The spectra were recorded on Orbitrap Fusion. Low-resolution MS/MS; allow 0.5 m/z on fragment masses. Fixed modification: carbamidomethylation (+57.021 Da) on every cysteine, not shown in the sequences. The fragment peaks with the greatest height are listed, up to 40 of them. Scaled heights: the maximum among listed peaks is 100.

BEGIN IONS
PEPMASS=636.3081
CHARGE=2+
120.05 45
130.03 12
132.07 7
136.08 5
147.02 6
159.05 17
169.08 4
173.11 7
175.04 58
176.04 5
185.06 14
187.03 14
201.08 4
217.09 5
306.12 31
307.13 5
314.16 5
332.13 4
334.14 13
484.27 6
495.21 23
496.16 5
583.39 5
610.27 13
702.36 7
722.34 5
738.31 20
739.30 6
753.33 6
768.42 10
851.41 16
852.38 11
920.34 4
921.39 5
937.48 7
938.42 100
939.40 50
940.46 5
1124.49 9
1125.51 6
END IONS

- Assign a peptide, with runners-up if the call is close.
  FWSLQDYFR[+10.0083]
How sure: firm
Other contenders: -

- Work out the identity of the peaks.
  136.08,immonium Y
159.05,immonium W
185.06,y1
306.12,a2
314.16,y2-H2O
332.13,y2
334.14,b2
495.21,y3
496.16,y3 M+1
610.27,y4
738.31,y5
739.30,y5 M+1
851.41,y6
920.34,y7-H2O
921.39,y7-NH3
938.42,y7
939.40,y7 M+1
1124.49,y8
1125.51,y8 M+1

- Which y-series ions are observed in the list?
  y1, y2, y3, y4, y5, y6, y7 and y8.